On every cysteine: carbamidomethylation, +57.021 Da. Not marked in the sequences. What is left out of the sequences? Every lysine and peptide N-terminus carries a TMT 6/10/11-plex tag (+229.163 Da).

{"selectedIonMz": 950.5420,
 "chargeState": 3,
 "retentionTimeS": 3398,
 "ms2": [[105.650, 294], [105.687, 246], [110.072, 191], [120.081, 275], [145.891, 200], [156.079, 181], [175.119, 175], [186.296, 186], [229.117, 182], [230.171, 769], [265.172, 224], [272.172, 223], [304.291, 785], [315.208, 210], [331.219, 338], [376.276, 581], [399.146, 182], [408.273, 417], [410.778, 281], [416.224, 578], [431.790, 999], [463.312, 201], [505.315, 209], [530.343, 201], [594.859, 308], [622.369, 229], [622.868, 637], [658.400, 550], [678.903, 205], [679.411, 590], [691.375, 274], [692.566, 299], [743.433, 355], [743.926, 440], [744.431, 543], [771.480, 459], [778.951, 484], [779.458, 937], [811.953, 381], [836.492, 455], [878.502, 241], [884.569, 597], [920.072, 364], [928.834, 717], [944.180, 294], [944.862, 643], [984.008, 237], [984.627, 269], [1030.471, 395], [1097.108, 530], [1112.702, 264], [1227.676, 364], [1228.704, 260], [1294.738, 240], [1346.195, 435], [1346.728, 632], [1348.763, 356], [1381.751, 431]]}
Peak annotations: 376.276 y1 +K, 505.315 y2 +E, 431.790 y3++ +K, 1294.738 y7, 1381.751 y8 +S, 691.375 y8++, 811.953 y10++ +LQ, 331.219 b1 +T, 658.400 b4 +VLD, 771.480 b5 +L, 884.569 b6 +I, 944.862 precursor-NH3+++, 230.171 intact tag
What it could be:
1) TVLDLIVEDLQSTSEDKEK: firm
Mods: only the fixed ones
Error: +5.3 ppm
Share of listed intensity explained: 29%
Backbone bonds with an ion: 10 of 18
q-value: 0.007
Precursor neutral mass: 2848.604 Da
Order taken from the database: V2-D4, V7-D9, L10-Q11, T13-D16

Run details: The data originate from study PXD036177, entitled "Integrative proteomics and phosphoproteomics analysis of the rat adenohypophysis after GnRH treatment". Material from Rattus norvegicus was analysed. Experimental condition: material: adenohypophysis; multiplexed conditions: negative control and GnRH (gonadorelin) treated. Proteins were cut into peptides with trypsin. Instrument: Q Exactive HF, HCD.